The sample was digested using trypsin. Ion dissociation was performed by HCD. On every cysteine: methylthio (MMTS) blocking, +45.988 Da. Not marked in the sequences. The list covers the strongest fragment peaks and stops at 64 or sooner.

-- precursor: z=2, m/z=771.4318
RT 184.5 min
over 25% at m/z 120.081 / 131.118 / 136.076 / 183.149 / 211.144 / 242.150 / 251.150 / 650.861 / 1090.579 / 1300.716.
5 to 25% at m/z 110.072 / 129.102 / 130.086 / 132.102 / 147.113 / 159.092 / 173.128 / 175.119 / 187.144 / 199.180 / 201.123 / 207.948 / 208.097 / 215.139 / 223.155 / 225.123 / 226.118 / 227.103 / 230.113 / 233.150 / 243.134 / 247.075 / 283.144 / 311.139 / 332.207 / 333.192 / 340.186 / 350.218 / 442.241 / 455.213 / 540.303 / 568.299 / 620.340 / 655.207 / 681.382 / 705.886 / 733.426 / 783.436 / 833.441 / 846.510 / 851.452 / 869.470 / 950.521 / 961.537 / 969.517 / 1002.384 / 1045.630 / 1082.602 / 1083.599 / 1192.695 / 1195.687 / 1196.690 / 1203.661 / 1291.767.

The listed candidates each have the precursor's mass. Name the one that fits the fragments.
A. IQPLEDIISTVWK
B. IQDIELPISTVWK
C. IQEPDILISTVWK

The answer is A. In terms of matched b and y ions, the counts are 11 for A, 7 for B and 8 for C.

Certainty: 99%
Ions assigned:
* 129.10 = y(1)-H2O
* 130.09 = y(1)-NH3
* 147.11 = y(1)
* 159.09 = imm. W
* 225.12 = b(2)-NH3
* 242.15 = b(2)
* 333.19 = y(2)
* 340.19 = internal-PLE
* 455.21 = internal-PLED
* 568.30 = internal-PLEDI
* 620.34 = y(5)
* 650.86 = y(11) 2+
* 681.38 = internal-PLEDII
* 705.89 = y(12)-H2O 2+
* 733.43 = y(6)
* 846.51 = y(7)
* 961.54 = y(8)
* 1090.58 = y(9)
* 1203.66 = y(10)
* 1300.72 = y(11)